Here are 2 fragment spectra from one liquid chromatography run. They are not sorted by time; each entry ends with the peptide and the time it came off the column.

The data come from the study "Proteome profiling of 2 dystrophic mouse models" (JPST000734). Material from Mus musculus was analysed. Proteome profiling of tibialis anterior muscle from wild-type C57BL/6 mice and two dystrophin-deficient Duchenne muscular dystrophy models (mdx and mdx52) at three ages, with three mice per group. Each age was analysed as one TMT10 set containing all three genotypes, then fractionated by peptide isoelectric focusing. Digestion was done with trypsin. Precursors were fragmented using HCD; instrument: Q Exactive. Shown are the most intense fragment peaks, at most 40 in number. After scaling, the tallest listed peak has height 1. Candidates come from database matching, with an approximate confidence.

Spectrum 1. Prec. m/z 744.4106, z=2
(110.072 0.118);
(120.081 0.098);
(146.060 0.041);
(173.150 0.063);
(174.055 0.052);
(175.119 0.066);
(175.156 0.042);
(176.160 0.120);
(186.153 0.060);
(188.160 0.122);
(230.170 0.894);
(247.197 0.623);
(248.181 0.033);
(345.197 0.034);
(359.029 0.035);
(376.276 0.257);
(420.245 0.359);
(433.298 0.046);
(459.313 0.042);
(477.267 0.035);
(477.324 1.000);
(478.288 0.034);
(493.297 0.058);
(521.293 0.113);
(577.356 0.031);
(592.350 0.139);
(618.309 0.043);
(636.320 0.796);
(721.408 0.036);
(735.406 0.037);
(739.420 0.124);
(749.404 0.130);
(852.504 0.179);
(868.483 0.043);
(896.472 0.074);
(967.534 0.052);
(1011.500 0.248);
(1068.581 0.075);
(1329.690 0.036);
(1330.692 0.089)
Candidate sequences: {"[TMT6plex]-W[Trp->Kynurenin]TDLFDTK[TMT6plex]": "strong, 90%"}
Identified fragments: 120.08 F immonium, 230.17 intact tag, 376.28 y1, 420.25 b1, 459.31 y2-H2O, 477.32 y2, 493.30 a2, 521.29 b2, 592.35 y3, 618.31 b3-H2O, 636.32 b3, 721.41 y4-H2O, 735.41 prec-H2O^2, 739.42 y4, 749.40 b4, 852.50 y5, 868.48 a5, 896.47 b5, 967.53 y6, 1011.50 b6, 1068.58 y7
Retention time: 52.4 min

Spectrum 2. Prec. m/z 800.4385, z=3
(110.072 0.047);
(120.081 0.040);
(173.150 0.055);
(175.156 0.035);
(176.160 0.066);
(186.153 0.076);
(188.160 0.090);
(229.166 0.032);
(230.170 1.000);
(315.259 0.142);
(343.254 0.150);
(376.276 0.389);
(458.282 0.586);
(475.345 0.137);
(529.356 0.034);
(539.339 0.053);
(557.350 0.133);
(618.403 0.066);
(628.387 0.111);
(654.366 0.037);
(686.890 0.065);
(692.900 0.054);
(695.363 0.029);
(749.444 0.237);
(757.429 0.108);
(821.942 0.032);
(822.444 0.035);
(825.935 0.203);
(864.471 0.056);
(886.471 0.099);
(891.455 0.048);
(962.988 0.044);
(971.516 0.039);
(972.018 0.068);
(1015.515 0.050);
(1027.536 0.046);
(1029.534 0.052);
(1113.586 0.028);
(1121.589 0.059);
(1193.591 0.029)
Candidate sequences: {"[TMT6plex]-IDVAEEEK[TMT6plex]YDME[Methyl]VK[TMT6plex]": "strong, 90%"}
Identified fragments: 230.17 intact tag, 315.26 a1, 343.25 b1, 376.28 y1, 458.28 b2, 475.35 y2, 529.36 a3, 539.34 b3-H2O, 557.35 b3, 618.40 y3, 628.39 b4, 686.89 b8^2, 692.90 y7^2, 749.44 y4, 757.43 b5, 821.94 y9^2, 822.44 y9^2 iso1, 825.94 b10^2, 864.47 y5, 886.47 b6, 891.46 b11^2, 962.99 b12^2, 971.52 y12^2, 972.02 y12^2 iso1, 1015.52 b7, 1027.54 y6
Retention time: 46.9 min